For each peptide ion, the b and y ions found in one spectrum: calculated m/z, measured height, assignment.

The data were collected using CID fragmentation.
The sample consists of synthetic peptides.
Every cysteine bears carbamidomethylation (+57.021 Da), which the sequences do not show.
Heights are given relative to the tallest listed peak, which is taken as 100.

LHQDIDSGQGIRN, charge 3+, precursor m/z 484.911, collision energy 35
productMz=145.085 RelativeIntensity=1 annotation=y2++
productMz=190.108 RelativeIntensity=1 annotation=b3++
productMz=230.137 RelativeIntensity=2 annotation=y4++
productMz=247.622 RelativeIntensity=1 annotation=b4++
productMz=251.150 RelativeIntensity=4 annotation=b2
productMz=289.162 RelativeIntensity=32 annotation=y2
productMz=294.167 RelativeIntensity=8 annotation=y5++
productMz=304.164 RelativeIntensity=2 annotation=b5++
productMz=322.677 RelativeIntensity=9 annotation=y6++
productMz=361.677 RelativeIntensity=7 annotation=b6++
productMz=366.193 RelativeIntensity=16 annotation=y7++
productMz=379.209 RelativeIntensity=1 annotation=b3
productMz=402.246 RelativeIntensity=21 annotation=y3
productMz=405.193 RelativeIntensity=14 annotation=b7++
productMz=423.707 RelativeIntensity=9 annotation=y8++
productMz=433.704 RelativeIntensity=27 annotation=b8++
productMz=459.267 RelativeIntensity=100 annotation=y4
productMz=480.249 RelativeIntensity=1 annotation=y9++
productMz=494.236 RelativeIntensity=5 annotation=b4
productMz=497.733 RelativeIntensity=48 annotation=b9++
productMz=526.244 RelativeIntensity=19 annotation=b10++
productMz=537.762 RelativeIntensity=1 annotation=y10++
productMz=582.786 RelativeIntensity=21 annotation=b11++
productMz=587.326 RelativeIntensity=18 annotation=y5
productMz=601.792 RelativeIntensity=1 annotation=y11++
productMz=607.320 RelativeIntensity=16 annotation=b5
productMz=644.347 RelativeIntensity=7 annotation=y6
productMz=660.836 RelativeIntensity=18 annotation=b12++
productMz=670.321 RelativeIntensity=1 annotation=y12++
productMz=722.347 RelativeIntensity=18 annotation=b6
productMz=731.379 RelativeIntensity=4 annotation=y7
productMz=809.379 RelativeIntensity=10 annotation=b7
productMz=846.406 RelativeIntensity=2 annotation=y8
productMz=866.400 RelativeIntensity=7 annotation=b8
productMz=959.490 RelativeIntensity=1 annotation=y9
productMz=994.459 RelativeIntensity=1 annotation=b9
productMz=1051.480 RelativeIntensity=1 annotation=b10
productMz=1164.564 RelativeIntensity=1 annotation=b11

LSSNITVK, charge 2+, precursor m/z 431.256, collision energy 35
productMz=147.113 RelativeIntensity=5 annotation=y1
productMz=201.123 RelativeIntensity=30 annotation=b2
productMz=246.181 RelativeIntensity=3 annotation=y2
productMz=288.155 RelativeIntensity=1 annotation=b3
productMz=331.198 RelativeIntensity=1 annotation=y6++
productMz=347.229 RelativeIntensity=11 annotation=y3
productMz=374.714 RelativeIntensity=2 annotation=y7++
productMz=402.198 RelativeIntensity=7 annotation=b4
productMz=460.313 RelativeIntensity=4 annotation=y4
productMz=515.282 RelativeIntensity=3 annotation=b5
productMz=574.356 RelativeIntensity=12 annotation=y5
productMz=616.330 RelativeIntensity=2 annotation=b6
productMz=661.388 RelativeIntensity=100 annotation=y6
productMz=715.398 RelativeIntensity=5 annotation=b7
productMz=748.420 RelativeIntensity=49 annotation=y7

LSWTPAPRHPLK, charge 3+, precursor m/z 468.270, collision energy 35
productMz=147.113 RelativeIntensity=1 annotation=y1
productMz=201.123 RelativeIntensity=17 annotation=b2
productMz=260.197 RelativeIntensity=1 annotation=y2
productMz=357.250 RelativeIntensity=1 annotation=y3
productMz=374.235 RelativeIntensity=1 annotation=y6++
productMz=387.203 RelativeIntensity=1 annotation=b3
productMz=409.753 RelativeIntensity=1 annotation=y7++
productMz=458.280 RelativeIntensity=20 annotation=y8++
productMz=488.250 RelativeIntensity=2 annotation=b4
productMz=494.309 RelativeIntensity=1 annotation=y4
productMz=508.804 RelativeIntensity=15 annotation=y9++
productMz=523.780 RelativeIntensity=1 annotation=b9++
productMz=572.307 RelativeIntensity=1 annotation=b10++
productMz=585.303 RelativeIntensity=1 annotation=b5
productMz=601.843 RelativeIntensity=100 annotation=y10++
productMz=628.849 RelativeIntensity=8 annotation=b11++
productMz=645.359 RelativeIntensity=54 annotation=y11++
productMz=650.410 RelativeIntensity=24 annotation=y5
productMz=656.340 RelativeIntensity=1 annotation=b6
productMz=747.462 RelativeIntensity=1 annotation=y6
productMz=818.500 RelativeIntensity=1 annotation=y7
productMz=909.494 RelativeIntensity=1 annotation=b8
productMz=915.552 RelativeIntensity=1 annotation=y8
productMz=1016.600 RelativeIntensity=1 annotation=y9
productMz=1046.553 RelativeIntensity=1 annotation=b9

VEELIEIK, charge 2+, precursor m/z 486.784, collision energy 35
productMz=147.113 RelativeIntensity=2 annotation=y1
productMz=229.118 RelativeIntensity=46 annotation=b2
productMz=251.665 RelativeIntensity=1 annotation=y4++
productMz=260.197 RelativeIntensity=11 annotation=y2
productMz=308.207 RelativeIntensity=1 annotation=y5++
productMz=358.161 RelativeIntensity=12 annotation=b3
productMz=389.239 RelativeIntensity=15 annotation=y3
productMz=437.250 RelativeIntensity=2 annotation=y7++
productMz=471.245 RelativeIntensity=10 annotation=b4
productMz=502.324 RelativeIntensity=18 annotation=y4
productMz=584.329 RelativeIntensity=7 annotation=b5
productMz=615.408 RelativeIntensity=22 annotation=y5
productMz=713.372 RelativeIntensity=8 annotation=b6
productMz=744.450 RelativeIntensity=100 annotation=y6
productMz=826.456 RelativeIntensity=5 annotation=b7
productMz=873.493 RelativeIntensity=14 annotation=y7

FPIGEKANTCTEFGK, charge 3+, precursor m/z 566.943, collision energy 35
productMz=176.105 RelativeIntensity=1 annotation=y3++
productMz=204.134 RelativeIntensity=1 annotation=y2
productMz=245.128 RelativeIntensity=6 annotation=b2
productMz=291.150 RelativeIntensity=1 annotation=y5++
productMz=351.203 RelativeIntensity=5 annotation=y3
productMz=358.213 RelativeIntensity=3 annotation=b3
productMz=371.165 RelativeIntensity=1 annotation=y6++
productMz=372.208 RelativeIntensity=1 annotation=b7++
productMz=415.234 RelativeIntensity=1 annotation=b4
productMz=421.689 RelativeIntensity=2 annotation=y7++
productMz=429.229 RelativeIntensity=1 annotation=b8++
productMz=479.753 RelativeIntensity=4 annotation=b9++
productMz=480.245 RelativeIntensity=3 annotation=y4
productMz=544.277 RelativeIntensity=5 annotation=b5
productMz=578.277 RelativeIntensity=4 annotation=y10++
productMz=581.293 RelativeIntensity=3 annotation=y5
productMz=642.798 RelativeIntensity=5 annotation=y11++
productMz=671.309 RelativeIntensity=69 annotation=y12++
productMz=672.372 RelativeIntensity=8 annotation=b6
productMz=674.814 RelativeIntensity=2 annotation=b12++
productMz=727.851 RelativeIntensity=100 annotation=y13++
productMz=741.324 RelativeIntensity=4 annotation=y6
productMz=743.409 RelativeIntensity=3 annotation=b7
productMz=748.348 RelativeIntensity=2 annotation=b13++
productMz=776.377 RelativeIntensity=24 annotation=y14++
productMz=776.859 RelativeIntensity=24 annotation=b14++
productMz=842.371 RelativeIntensity=2 annotation=y7
productMz=857.452 RelativeIntensity=1 annotation=b8
productMz=956.414 RelativeIntensity=2 annotation=y8
productMz=958.499 RelativeIntensity=1 annotation=b9
productMz=1027.451 RelativeIntensity=2 annotation=y9
productMz=1118.530 RelativeIntensity=1 annotation=b10
productMz=1155.546 RelativeIntensity=1 annotation=y10
productMz=1219.578 RelativeIntensity=1 annotation=b11
productMz=1284.589 RelativeIntensity=1 annotation=y11
productMz=1348.620 RelativeIntensity=1 annotation=b12

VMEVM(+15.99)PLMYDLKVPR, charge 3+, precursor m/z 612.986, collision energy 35
productMz=175.119 RelativeIntensity=1 annotation=y1
productMz=186.124 RelativeIntensity=1 annotation=y3++
productMz=231.116 RelativeIntensity=8 annotation=b2
productMz=250.171 RelativeIntensity=1 annotation=y4++
productMz=272.172 RelativeIntensity=2 annotation=y2
productMz=306.713 RelativeIntensity=2 annotation=y5++
productMz=360.159 RelativeIntensity=7 annotation=b3
productMz=371.240 RelativeIntensity=2 annotation=y3
productMz=445.758 RelativeIntensity=3 annotation=y7++
productMz=459.227 RelativeIntensity=5 annotation=b4
productMz=499.335 RelativeIntensity=2 annotation=y4
productMz=511.279 RelativeIntensity=4 annotation=y8++
productMz=606.263 RelativeIntensity=4 annotation=b5
productMz=616.347 RelativeIntensity=1 annotation=y10++
productMz=689.865 RelativeIntensity=29 annotation=y11++
productMz=727.446 RelativeIntensity=1 annotation=y6
productMz=733.858 RelativeIntensity=1 annotation=b12++
productMz=739.399 RelativeIntensity=31 annotation=y12++
productMz=783.392 RelativeIntensity=1 annotation=b13++
productMz=803.920 RelativeIntensity=100 annotation=y13++
productMz=816.399 RelativeIntensity=1 annotation=b7
productMz=831.919 RelativeIntensity=1 annotation=b14++
productMz=869.440 RelativeIntensity=10 annotation=y14++
productMz=890.509 RelativeIntensity=2 annotation=y7
productMz=947.440 RelativeIntensity=1 annotation=b8
productMz=1021.550 RelativeIntensity=1 annotation=y8
productMz=1110.503 RelativeIntensity=1 annotation=b9
productMz=1134.634 RelativeIntensity=1 annotation=y9
productMz=1225.530 RelativeIntensity=1 annotation=b10
productMz=1231.687 RelativeIntensity=1 annotation=y10
productMz=1338.614 RelativeIntensity=1 annotation=b11

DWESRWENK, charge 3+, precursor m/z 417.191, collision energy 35
productMz=131.081 RelativeIntensity=1 annotation=y2++
productMz=147.113 RelativeIntensity=1 annotation=y1
productMz=261.156 RelativeIntensity=4 annotation=y2
productMz=302.114 RelativeIntensity=14 annotation=b2
productMz=337.648 RelativeIntensity=2 annotation=b5++
productMz=366.693 RelativeIntensity=2 annotation=y5++
productMz=390.198 RelativeIntensity=3 annotation=y3
productMz=410.209 RelativeIntensity=20 annotation=y6++
productMz=431.156 RelativeIntensity=1 annotation=b3
productMz=474.730 RelativeIntensity=100 annotation=y7++
productMz=495.209 RelativeIntensity=1 annotation=b7++
productMz=552.231 RelativeIntensity=2 annotation=b8++
productMz=567.770 RelativeIntensity=2 annotation=y8++
productMz=576.278 RelativeIntensity=2 annotation=y4
productMz=674.289 RelativeIntensity=1 annotation=b5
productMz=732.379 RelativeIntensity=1 annotation=y5
productMz=860.369 RelativeIntensity=1 annotation=b6
productMz=948.453 RelativeIntensity=1 annotation=y7
productMz=989.411 RelativeIntensity=1 annotation=b7

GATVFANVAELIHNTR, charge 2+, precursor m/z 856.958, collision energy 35
productMz=276.167 RelativeIntensity=3 annotation=y2
productMz=329.182 RelativeIntensity=2 annotation=b4
productMz=390.210 RelativeIntensity=15 annotation=y3
productMz=476.250 RelativeIntensity=2 annotation=b5
productMz=477.262 RelativeIntensity=1 annotation=y8++
productMz=527.268 RelativeIntensity=80 annotation=y4
productMz=547.287 RelativeIntensity=2 annotation=b6
productMz=583.817 RelativeIntensity=4 annotation=y10++
productMz=619.336 RelativeIntensity=8 annotation=y11++
productMz=640.353 RelativeIntensity=38 annotation=y5
productMz=661.330 RelativeIntensity=2 annotation=b7
productMz=662.356 RelativeIntensity=1 annotation=b13++
productMz=692.870 RelativeIntensity=31 annotation=y12++
productMz=719.378 RelativeIntensity=1 annotation=b14++
productMz=742.404 RelativeIntensity=17 annotation=y13++
productMz=753.437 RelativeIntensity=33 annotation=y6
productMz=760.399 RelativeIntensity=13 annotation=b8
productMz=769.902 RelativeIntensity=2 annotation=b15++
productMz=792.928 RelativeIntensity=14 annotation=y14++
productMz=828.447 RelativeIntensity=25 annotation=y15++
productMz=831.436 RelativeIntensity=5 annotation=b9
productMz=882.479 RelativeIntensity=35 annotation=y7
productMz=953.516 RelativeIntensity=100 annotation=y8
productMz=960.479 RelativeIntensity=4 annotation=b10
productMz=1052.585 RelativeIntensity=26 annotation=y9
productMz=1073.563 RelativeIntensity=8 annotation=b11
productMz=1166.628 RelativeIntensity=48 annotation=y10
productMz=1186.647 RelativeIntensity=13 annotation=b12
productMz=1237.665 RelativeIntensity=41 annotation=y11
productMz=1323.706 RelativeIntensity=18 annotation=b13
productMz=1384.733 RelativeIntensity=32 annotation=y12
productMz=1437.749 RelativeIntensity=7 annotation=b14
productMz=1483.802 RelativeIntensity=2 annotation=y13
productMz=1538.796 RelativeIntensity=3 annotation=b15
productMz=1584.849 RelativeIntensity=1 annotation=y14

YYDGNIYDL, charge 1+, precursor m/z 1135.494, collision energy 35
productMz=327.134 RelativeIntensity=1 annotation=b2
productMz=410.192 RelativeIntensity=2 annotation=y3
productMz=442.161 RelativeIntensity=7 annotation=b3
productMz=499.182 RelativeIntensity=1 annotation=b4
productMz=523.276 RelativeIntensity=2 annotation=y4
productMz=613.225 RelativeIntensity=15 annotation=b5
productMz=637.319 RelativeIntensity=4 annotation=y5
productMz=694.341 RelativeIntensity=3 annotation=y6
productMz=726.309 RelativeIntensity=86 annotation=b6
productMz=809.368 RelativeIntensity=11 annotation=y7
productMz=889.373 RelativeIntensity=39 annotation=b7
productMz=972.431 RelativeIntensity=3 annotation=y8
productMz=1004.400 RelativeIntensity=100 annotation=b8

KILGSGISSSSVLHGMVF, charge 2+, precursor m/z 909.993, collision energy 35
productMz=265.155 RelativeIntensity=1 annotation=y2
productMz=355.270 RelativeIntensity=2 annotation=b3
productMz=396.195 RelativeIntensity=1 annotation=y3
productMz=412.292 RelativeIntensity=1 annotation=b4
productMz=422.250 RelativeIntensity=1 annotation=b9++
productMz=453.217 RelativeIntensity=1 annotation=y4
productMz=499.324 RelativeIntensity=2 annotation=b5
productMz=509.282 RelativeIntensity=1 annotation=b11++
productMz=532.266 RelativeIntensity=1 annotation=y10++
productMz=556.345 RelativeIntensity=2 annotation=b6
productMz=590.276 RelativeIntensity=11 annotation=y5
productMz=615.359 RelativeIntensity=1 annotation=b13++
productMz=632.324 RelativeIntensity=1 annotation=y12++
productMz=660.834 RelativeIntensity=1 annotation=y13++
productMz=669.429 RelativeIntensity=11 annotation=b7
productMz=683.888 RelativeIntensity=16 annotation=b14++
productMz=703.360 RelativeIntensity=10 annotation=y6
productMz=704.350 RelativeIntensity=2 annotation=y14++
productMz=712.399 RelativeIntensity=30 annotation=b15++
productMz=732.861 RelativeIntensity=1 annotation=y15++
productMz=756.461 RelativeIntensity=5 annotation=b8
productMz=777.919 RelativeIntensity=53 annotation=b16++
productMz=789.403 RelativeIntensity=4 annotation=y16++
productMz=802.428 RelativeIntensity=2 annotation=y7
productMz=827.453 RelativeIntensity=100 annotation=b17++
productMz=843.493 RelativeIntensity=3 annotation=b9
productMz=845.945 RelativeIntensity=3 annotation=y17++
productMz=889.460 RelativeIntensity=3 annotation=y8
productMz=930.525 RelativeIntensity=2 annotation=b10
productMz=976.492 RelativeIntensity=4 annotation=y9
productMz=1017.557 RelativeIntensity=2 annotation=b11
productMz=1063.524 RelativeIntensity=6 annotation=y10
productMz=1116.626 RelativeIntensity=10 annotation=b12
productMz=1150.556 RelativeIntensity=15 annotation=y11
productMz=1229.710 RelativeIntensity=24 annotation=b13
productMz=1263.640 RelativeIntensity=3 annotation=y12
productMz=1320.662 RelativeIntensity=6 annotation=y13
productMz=1366.769 RelativeIntensity=6 annotation=b14
productMz=1407.694 RelativeIntensity=3 annotation=y14
productMz=1423.790 RelativeIntensity=1 annotation=b15
productMz=1464.715 RelativeIntensity=9 annotation=y15
productMz=1554.831 RelativeIntensity=1 annotation=b16
productMz=1577.799 RelativeIntensity=6 annotation=y16
productMz=1653.899 RelativeIntensity=1 annotation=b17
productMz=1690.883 RelativeIntensity=2 annotation=y17

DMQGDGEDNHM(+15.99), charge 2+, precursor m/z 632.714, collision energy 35
productMz=247.075 RelativeIntensity=7 annotation=b2
productMz=303.112 RelativeIntensity=5 annotation=y2
productMz=331.116 RelativeIntensity=1 annotation=y5++
productMz=375.133 RelativeIntensity=17 annotation=b3
productMz=417.140 RelativeIntensity=11 annotation=y7++
productMz=417.155 RelativeIntensity=11 annotation=y3
productMz=432.155 RelativeIntensity=10 annotation=b4
productMz=445.651 RelativeIntensity=4 annotation=y8++
productMz=509.680 RelativeIntensity=100 annotation=y9++
productMz=532.182 RelativeIntensity=43 annotation=y4
productMz=547.182 RelativeIntensity=28 annotation=b5
productMz=575.200 RelativeIntensity=31 annotation=y10++
productMz=604.203 RelativeIntensity=56 annotation=b6
productMz=661.225 RelativeIntensity=10 annotation=y5
productMz=718.246 RelativeIntensity=33 annotation=y6
productMz=733.246 RelativeIntensity=18 annotation=b7
productMz=833.273 RelativeIntensity=21 annotation=y7
productMz=848.273 RelativeIntensity=18 annotation=b8
productMz=890.294 RelativeIntensity=90 annotation=y8
productMz=962.316 RelativeIntensity=3 annotation=b9
productMz=1018.353 RelativeIntensity=10 annotation=y9
productMz=1099.375 RelativeIntensity=5 annotation=b10
productMz=1149.394 RelativeIntensity=1 annotation=y10

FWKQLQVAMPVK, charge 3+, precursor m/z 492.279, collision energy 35
productMz=147.113 RelativeIntensity=3 annotation=y1
productMz=172.121 RelativeIntensity=1 annotation=y3++
productMz=237.641 RelativeIntensity=1 annotation=y4++
productMz=246.181 RelativeIntensity=1 annotation=y2
productMz=273.159 RelativeIntensity=3 annotation=y5++
productMz=322.694 RelativeIntensity=6 annotation=y6++
productMz=334.155 RelativeIntensity=28 annotation=b2
productMz=343.234 RelativeIntensity=10 annotation=y3
productMz=352.200 RelativeIntensity=3 annotation=b5++
productMz=386.723 RelativeIntensity=3 annotation=y7++
productMz=416.229 RelativeIntensity=22 annotation=b6++
productMz=443.265 RelativeIntensity=9 annotation=y8++
productMz=462.250 RelativeIntensity=3 annotation=b3
productMz=465.763 RelativeIntensity=17 annotation=b7++
productMz=474.274 RelativeIntensity=29 annotation=y4
productMz=501.282 RelativeIntensity=1 annotation=b8++
productMz=545.312 RelativeIntensity=40 annotation=y5
productMz=566.802 RelativeIntensity=4 annotation=b9++
productMz=571.342 RelativeIntensity=100 annotation=y10++
productMz=590.309 RelativeIntensity=6 annotation=b4
productMz=615.329 RelativeIntensity=4 annotation=b10++
productMz=644.380 RelativeIntensity=49 annotation=y6
productMz=664.381 RelativeIntensity=40 annotation=y11++
productMz=664.863 RelativeIntensity=40 annotation=b11++
productMz=703.393 RelativeIntensity=7 annotation=b5
productMz=772.439 RelativeIntensity=6 annotation=y7
productMz=831.451 RelativeIntensity=6 annotation=b6
productMz=885.523 RelativeIntensity=1 annotation=y8
productMz=930.520 RelativeIntensity=1 annotation=b7
productMz=1001.557 RelativeIntensity=1 annotation=b8
productMz=1013.581 RelativeIntensity=1 annotation=y9
productMz=1132.597 RelativeIntensity=1 annotation=b9
productMz=1141.676 RelativeIntensity=1 annotation=y10
productMz=1229.650 RelativeIntensity=1 annotation=b10